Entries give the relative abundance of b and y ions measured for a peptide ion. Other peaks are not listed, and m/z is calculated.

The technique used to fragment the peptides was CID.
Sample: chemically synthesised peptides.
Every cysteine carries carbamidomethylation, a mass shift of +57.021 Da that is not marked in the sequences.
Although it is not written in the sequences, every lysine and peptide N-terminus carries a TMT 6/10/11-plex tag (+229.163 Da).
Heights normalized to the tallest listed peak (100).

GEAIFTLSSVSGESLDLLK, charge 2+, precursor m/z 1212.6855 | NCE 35
376.276/26 <y1>; 416.234/27 <b2>; 487.271/44 <b3>; 489.360/16 <y2>; 600.355/60 <b4>
602.444/83 <y3>; 717.471/19 <y4>; 747.424/55 <b5>; 830.555/39 <y5>; 848.472/56 <b6>
917.587/53 <y6>; 961.556/48 <b7>; 1005.072/2 <y17^2>; 1046.630/9 <y7>; 1048.588/47 <b8>
1069.593/1 <y18^2>; 1103.651/45 <y8>; 1135.620/21 <b9>; 1190.683/100 <y9>; 1234.688/10 <b10>
1289.751/23 <y10>; 1321.720/24 <b11>; 1376.783/40 <y11>; 1378.742/12 <b12>; 1463.815/72 <y12>
1507.784/27 <b13>; 1576.900/25 <y13>; 1594.816/7 <b14>; 1677.947/27 <y14>; 1707.900/3 <b15>
1822.927/34 <b16>; 1825.016/44 <y15>; 1936.011/9 <b17>; 1938.100/9 <y16>

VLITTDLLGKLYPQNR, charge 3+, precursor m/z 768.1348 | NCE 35
329.239/13 <b1>; 442.323/15 <b2>; 514.273/24 <y4>; 555.407/14 <b3>; 574.343/5 <y7^2>
602.854/14 <y8^2>; 656.454/6 <b4>; 659.396/16 <y9^2>; 677.337/62 <y5>; 715.938/100 <y10^2>
756.992/14 <b10^2>; 757.502/10 <b5>; 773.451/2 <y11^2>; 790.421/9 <y6>; 813.534/33 <b11^2>
823.975/5 <y12^2>; 872.529/40 <b6>; 874.499/21 <y13^2>; 895.066/40 <b12^2>; 931.041/19 <y14^2>
943.592/2 <b13^2>; 985.613/8 <b7>; 987.583/42 <y15^2>; 1007.621/4 <b14^2>; 1064.643/12 <b15^2>
1098.697/5 <b8>; 1147.678/2 <y7>; 1155.719/2 <b9>; 1204.700/8 <y8>; 1317.784/2 <y9>

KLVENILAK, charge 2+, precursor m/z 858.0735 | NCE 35
376.276/69 <y1>; 447.313/80 <y2>; 464.815/5 <b4^2>; 521.837/32 <b5^2>; 560.397/65 <y3>
564.863/15 <y8^2>; 578.379/31 <b6^2>; 587.428/100 <b1>; 634.921/26 <b7^2>; 670.439/16 <b8^2>
673.481/29 <y4>; 700.512/55 <b2>; 787.524/73 <y5>; 799.581/51 <b3>; 916.567/55 <y6>
928.623/75 <b4>; 1015.635/51 <y7>; 1042.666/59 <b5>; 1128.719/98 <y8>; 1155.750/70 <b6>
1268.834/83 <b7>; 1339.871/74 <b8>